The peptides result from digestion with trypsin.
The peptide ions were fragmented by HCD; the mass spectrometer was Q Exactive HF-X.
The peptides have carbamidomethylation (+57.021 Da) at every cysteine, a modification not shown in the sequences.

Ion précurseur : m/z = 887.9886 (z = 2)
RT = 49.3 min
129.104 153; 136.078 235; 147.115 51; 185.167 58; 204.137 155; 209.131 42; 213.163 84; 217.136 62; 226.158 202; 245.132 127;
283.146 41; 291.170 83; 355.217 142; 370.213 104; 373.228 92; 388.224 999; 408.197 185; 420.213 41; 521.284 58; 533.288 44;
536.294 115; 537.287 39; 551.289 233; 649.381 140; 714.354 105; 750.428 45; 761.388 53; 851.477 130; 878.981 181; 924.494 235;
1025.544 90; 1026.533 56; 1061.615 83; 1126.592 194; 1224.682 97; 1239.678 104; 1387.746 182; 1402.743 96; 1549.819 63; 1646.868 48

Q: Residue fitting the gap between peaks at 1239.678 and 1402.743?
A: The interval measures 163.065 and matches tyrosine (Y), residue mass 163.063.

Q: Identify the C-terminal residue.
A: Lysine (K).

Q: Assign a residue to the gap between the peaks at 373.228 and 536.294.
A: The distance between the peaks is 163.066, which fits the residue mass of tyrosine (Y), 163.063.

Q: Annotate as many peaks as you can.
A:
129.104,y1-H2O
136.078,imm. Y
147.115,y1
204.137,y2
209.131,b2-NH3
217.136,int PF-CO
226.158,b2
245.132,int PF
291.170,y3
355.217,b3-H2O
370.213,y4-H2O
373.228,b3
388.224,y4
408.197,int PFY
521.284,int PFYI
536.294,b4
551.289,y5
649.381,b5
714.354,y6
750.428,b6
851.477,b7
878.981,precursor-H2O++
924.494,y8
1025.544,y9
1061.615,b9
1126.592,y10
1224.682,b10
1239.678,y11
1387.746,b11
1402.743,y12
1549.819,y13
1646.868,y14

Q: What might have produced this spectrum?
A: {"KPFYITTPIYYPSGK": 0.99}

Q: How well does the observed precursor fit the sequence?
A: theoretical_mz=887.9744; error=+16.0 ppm.

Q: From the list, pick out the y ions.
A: y1, y2, y3, y4, y5, y6, y8, y9, y10, y11, y12, y13 and y14.

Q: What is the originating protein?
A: Methionine--tRNA ligase (metG, A0AAW8R6U2, Carnobacterium divergens), residues 5 to 19 (shared; other genes: 1).